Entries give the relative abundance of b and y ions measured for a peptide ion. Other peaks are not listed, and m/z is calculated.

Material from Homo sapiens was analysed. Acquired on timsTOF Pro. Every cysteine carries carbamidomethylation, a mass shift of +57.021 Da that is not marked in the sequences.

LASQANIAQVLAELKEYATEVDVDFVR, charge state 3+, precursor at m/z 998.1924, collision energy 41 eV
400.219 : 100 (b4)
421.256 : 30 (y3)
471.256 : 44 (b5)
536.283 : 59 (y4)
540.272 : 37 (y9++)
585.299 : 47 (b6)
635.351 : 77 (y5)
698.383 : 25 (b7)
769.420 : 64 (b8)
775.949 : 14 (b15++)
785.891 : 64 (y13++)
840.470 : 29 (b16++)
849.446 : 71 (y7)
897.479 : 46 (b9)
906.954 : 68 (y15++)
942.473 : 49 (y16++)
957.520 : 71 (b18++)
978.489 : 19 (y8)
996.547 : 13 (b10)
999.015 : 40 (y17++)
1008.044 : 57 (b19++)
1048.549 : 42 (y18++)
1079.537 : 22 (y9)
1109.631 : 16 (b11)
1112.578 : 41 (y19++)
1148.097 : 71 (y20++)
1150.574 : 41 (y10)
1261.661 : 48 (y22++)
1297.179 : 41 (y23++)

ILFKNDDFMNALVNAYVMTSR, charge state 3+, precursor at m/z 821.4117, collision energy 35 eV
471.229 : 60 (y8++)
494.239 : 31 (y4)
562.776 : 69 (b9++)
593.308 : 6 (y5)
616.382 : 57 (b5)
619.797 : 100 (b10++)
655.316 : 61 (b11++)
731.409 : 57 (b6)
756.371 : 83 (y6)
827.408 : 40 (y7)
846.436 : 58 (b7)
941.451 : 83 (y8)
993.504 : 41 (b8)
1040.519 : 88 (y9)
1124.544 : 76 (b9)
1153.603 : 57 (y10)
1238.587 : 27 (b10)
1309.625 : 36 (b11)
1338.683 : 23 (y12)

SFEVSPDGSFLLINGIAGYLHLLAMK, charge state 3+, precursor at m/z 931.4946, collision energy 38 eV
235.108 : 73 (b2)
349.190 : 29 (y3)
364.150 : 46 (b3)
463.219 : 38 (b4)
494.786 : 77 (y8++)
523.297 : 100 (y9++)
550.251 : 75 (b5)
647.304 : 51 (b6)
712.417 : 24 (y6)
819.352 : 43 (b8)
825.502 : 11 (y7)
1045.586 : 22 (y9)
1116.623 : 41 (y10)
1166.105 : 47 (b22++)
1392.705 : 35 (b13)

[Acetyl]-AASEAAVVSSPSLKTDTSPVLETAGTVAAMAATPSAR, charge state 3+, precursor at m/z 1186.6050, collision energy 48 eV
401.167 : 53 (b4)
430.241 : 100 (y4)
472.204 : 23 (b5)
531.289 : 47 (y5)
543.241 : 29 (b6)
602.311 : 54 (y13++)
602.326 : 33 (y6)
642.309 : 50 (b7)
673.363 : 46 (y7)
741.378 : 28 (b8)
804.403 : 45 (y8)
809.417 : 52 (y17++)
828.410 : 39 (b9)
829.418 : 11 (b17++)
875.440 : 28 (y9)
907.477 : 59 (y19++)
915.442 : 34 (b10)
946.477 : 38 (y10)
1027.536 : 18 (b21++)
1045.546 : 27 (y11)
1092.057 : 33 (b22++)
1142.581 : 30 (b23++)
1146.594 : 35 (y12)
1203.615 : 26 (y13)
1212.611 : 27 (b13)
1274.652 : 35 (y14)
1342.187 : 33 (b28++)
1375.700 : 23 (y15)
1377.706 : 20 (b29++)
1409.219 : 33 (y29++)
1458.753 : 23 (y30++)

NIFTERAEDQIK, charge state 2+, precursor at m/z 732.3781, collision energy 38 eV
228.134 : 100 (b2)
388.255 : 39 (y3)
503.282 : 34 (y4)
632.325 : 61 (y5)
703.362 : 48 (y6)
832.431 : 72 (b7)
859.463 : 70 (y7)
961.474 : 48 (b8)
1076.501 : 39 (b9)
1089.553 : 46 (y9)
1204.559 : 56 (b10)
1236.622 : 28 (y10)
1317.643 : 42 (b11)

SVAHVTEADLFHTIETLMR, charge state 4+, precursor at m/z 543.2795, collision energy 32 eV
395.204 : 74 (b4)
494.272 : 46 (b5)
500.766 : 67 (y8++)
520.291 : 37 (y4)
595.320 : 100 (b6)
649.334 : 94 (y5)
688.356 : 44 (y11++)
724.362 : 59 (b7)
762.418 : 72 (y6)
788.395 : 94 (y13++)
863.466 : 98 (y7)
876.434 : 15 (b16++)
910.427 : 33 (b9)
1000.524 : 38 (y8)
1147.593 : 19 (y9)

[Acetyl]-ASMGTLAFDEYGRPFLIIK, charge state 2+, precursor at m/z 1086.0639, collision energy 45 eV
260.197 : 39 (y2)
332.127 : 58 (b3)
389.149 : 39 (b4)
486.365 : 55 (y4)
490.197 : 86 (b5)
603.281 : 100 (b6)
674.318 : 77 (b7)
730.486 : 64 (y6)
821.386 : 20 (b8)
886.587 : 67 (y7)
936.413 : 61 (b9)
943.609 : 40 (y8)
1065.456 : 40 (b10)
1106.672 : 59 (y9)
1228.519 : 40 (b11)
1235.715 : 39 (y10)
1350.742 : 62 (y11)
1497.810 : 28 (y12)

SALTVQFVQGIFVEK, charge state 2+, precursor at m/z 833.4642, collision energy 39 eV
373.208 : 83 (b4)
522.292 : 54 (y4)
692.398 : 100 (y6)
747.404 : 71 (b7)
820.456 : 83 (y7)
919.525 : 89 (y8)
1194.652 : 22 (y10)
1293.720 : 15 (y11)
1394.768 : 39 (y12)

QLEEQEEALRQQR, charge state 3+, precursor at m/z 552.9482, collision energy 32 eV
386.233 : 71 (y6++)
431.236 : 49 (y3)
450.754 : 47 (y7++)
579.305 : 47 (y9++)
643.826 : 70 (y10++)
708.347 : 100 (y11++)
741.863 : 70 (b12++)
764.889 : 51 (y12++)
900.501 : 44 (y7)

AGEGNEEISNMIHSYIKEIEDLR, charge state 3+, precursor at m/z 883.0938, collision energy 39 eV
288.203 : 25 (y2)
532.273 : 39 (y4)
558.215 : 55 (b6)
645.357 : 32 (y5)
687.258 : 32 (b7)
800.342 : 29 (b8)
880.954 : 39 (y14++)
902.494 : 25 (y7)
924.470 : 100 (y15++)
981.012 : 72 (y16++)
1001.962 : 57 (b18++)
1015.578 : 12 (y8)
1045.533 : 55 (y17++)
1110.054 : 81 (y18++)
1167.076 : 40 (y19++)
1195.586 : 40 (y20++)